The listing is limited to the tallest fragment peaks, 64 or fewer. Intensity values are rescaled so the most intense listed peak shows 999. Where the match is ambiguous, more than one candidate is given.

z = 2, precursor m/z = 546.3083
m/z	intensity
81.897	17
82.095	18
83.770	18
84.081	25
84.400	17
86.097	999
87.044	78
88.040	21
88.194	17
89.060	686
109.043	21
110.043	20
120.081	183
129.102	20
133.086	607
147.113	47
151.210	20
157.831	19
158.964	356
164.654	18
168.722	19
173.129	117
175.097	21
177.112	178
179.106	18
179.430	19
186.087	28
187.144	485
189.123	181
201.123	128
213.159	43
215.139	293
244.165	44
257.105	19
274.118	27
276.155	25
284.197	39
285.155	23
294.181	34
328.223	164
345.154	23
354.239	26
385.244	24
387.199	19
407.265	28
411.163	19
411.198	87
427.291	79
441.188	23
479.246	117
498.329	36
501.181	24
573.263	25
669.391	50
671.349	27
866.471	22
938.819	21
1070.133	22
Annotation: y2 = 189.123; y3 = 276.155; b2 = 215.139; b3 = 328.223; b4 = 427.291; b5 = 498.329; b7 = 669.391; a2 = 187.144; internal SL-CO = 173.129; internal AN = 186.087; internal SL = 201.123; internal IV = 213.159; internal IVA = 284.197; internal VAN = 285.155; imm(L/I) = 86.097; imm(F) = 120.081
Likeliest peptide: TIIVANGFSLG - near certain, 99%
PTMs: none; Precursor error: -0.2 ppm; Share of listed intensity explained: 50%; Cleavages seen: 7 of 10; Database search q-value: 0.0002; From protein: Putative succinate dehydrogenase/fumarate reductase (sdhD, A0A060HGK2); Residues: 109-119; Residues the ladder does not order: T1-I2, N6-G7, L10-G11

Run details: organism=Nitrososphaera viennensis EN76. Conditions of this sample: strain: EN76; material: membrane fraction; medium: freshwater medium with ammonium chloride and pyruvate; setting: continuous bioreactor culture; extract: n-dodecyl-beta-D-maltoside solubilised membrane proteins, gel bands. Digestion of the proteins employed trypsin. These spectra were measured on Q Exactive HF. Charge deconvolution was applied to those fragments whose charge was readable.